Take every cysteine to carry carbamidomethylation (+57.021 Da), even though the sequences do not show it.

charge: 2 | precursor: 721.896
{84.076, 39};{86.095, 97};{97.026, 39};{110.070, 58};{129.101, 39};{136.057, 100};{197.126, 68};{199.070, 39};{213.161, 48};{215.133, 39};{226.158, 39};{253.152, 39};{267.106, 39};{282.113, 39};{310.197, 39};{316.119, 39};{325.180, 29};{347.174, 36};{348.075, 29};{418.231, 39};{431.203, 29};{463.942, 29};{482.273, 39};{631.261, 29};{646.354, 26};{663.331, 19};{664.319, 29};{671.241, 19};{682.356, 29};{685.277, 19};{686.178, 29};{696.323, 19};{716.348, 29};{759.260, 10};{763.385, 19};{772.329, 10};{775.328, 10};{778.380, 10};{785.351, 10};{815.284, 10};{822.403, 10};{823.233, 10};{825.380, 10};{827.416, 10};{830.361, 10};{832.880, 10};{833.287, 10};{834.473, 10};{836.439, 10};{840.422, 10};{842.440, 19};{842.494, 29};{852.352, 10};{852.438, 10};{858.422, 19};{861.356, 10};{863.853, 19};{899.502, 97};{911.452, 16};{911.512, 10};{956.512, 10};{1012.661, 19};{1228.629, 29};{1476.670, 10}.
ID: LTTDIGPVIDAEAK
Reliability: very likely, 90%
Modified residues: none
Intensity explained: 27%
Bond coverage: 6 of 13
Observed mass: 1441.777 Da
Interpreted peaks: Imm-L/I = 86.095, y1-H2O = 129.101, b2-H2O = 197.126, b2 = 215.133, y4 = 418.231, b4 = 431.203, y6 = 646.354, y8 = 842.440, y9 = 899.502, y12 = 1228.629

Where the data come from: The digest was prepared with trypsin.